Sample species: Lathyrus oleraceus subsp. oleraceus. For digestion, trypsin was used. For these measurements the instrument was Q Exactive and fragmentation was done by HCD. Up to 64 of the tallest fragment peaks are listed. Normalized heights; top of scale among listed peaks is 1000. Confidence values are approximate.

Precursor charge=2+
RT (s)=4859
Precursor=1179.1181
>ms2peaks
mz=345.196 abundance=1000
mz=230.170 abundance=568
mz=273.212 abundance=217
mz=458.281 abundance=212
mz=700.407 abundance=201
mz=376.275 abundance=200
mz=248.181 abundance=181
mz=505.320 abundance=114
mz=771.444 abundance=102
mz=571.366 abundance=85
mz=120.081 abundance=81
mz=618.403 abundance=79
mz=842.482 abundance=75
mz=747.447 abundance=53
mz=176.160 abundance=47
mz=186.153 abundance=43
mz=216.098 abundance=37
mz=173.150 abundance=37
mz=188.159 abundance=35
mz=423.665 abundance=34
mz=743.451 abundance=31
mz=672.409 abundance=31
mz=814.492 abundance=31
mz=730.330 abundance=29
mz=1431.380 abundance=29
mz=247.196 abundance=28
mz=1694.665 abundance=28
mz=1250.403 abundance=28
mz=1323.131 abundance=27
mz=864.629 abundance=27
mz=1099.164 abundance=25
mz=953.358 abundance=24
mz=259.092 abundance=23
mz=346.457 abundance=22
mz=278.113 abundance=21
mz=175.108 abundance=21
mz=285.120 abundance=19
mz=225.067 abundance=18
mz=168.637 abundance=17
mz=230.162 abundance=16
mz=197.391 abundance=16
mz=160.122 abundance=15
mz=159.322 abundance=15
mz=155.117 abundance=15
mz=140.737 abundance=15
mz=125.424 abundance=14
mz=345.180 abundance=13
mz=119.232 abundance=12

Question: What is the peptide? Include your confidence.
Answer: [TMT6plex]-N[Deamidated]ILEAAFNTNYEEIEK[TMT6plex]
Confidence in the match: confident, 99%
Other candidates: none close

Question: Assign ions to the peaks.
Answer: 120.081 [imm(F)]; 216.098 [int NT]; 230.170 [cleaved tag]; 259.092 [int EE]; 278.113 [int NY]; 345.196 [b1]; 376.275 [y1]; 458.281 [b2]; 505.320 [y2]; 571.366 [b3]; 618.403 [y3]; 672.409 [a4]; 700.407 [b4]; 743.451 [a5]; 747.447 [y4]; 771.444 [b5]; 814.492 [a6]; 842.482 [b6]

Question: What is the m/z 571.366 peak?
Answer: The identity of the m/z 571.366 peak is b3: the first 3 residues (NIL), charge 1+.

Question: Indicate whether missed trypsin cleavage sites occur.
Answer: None present.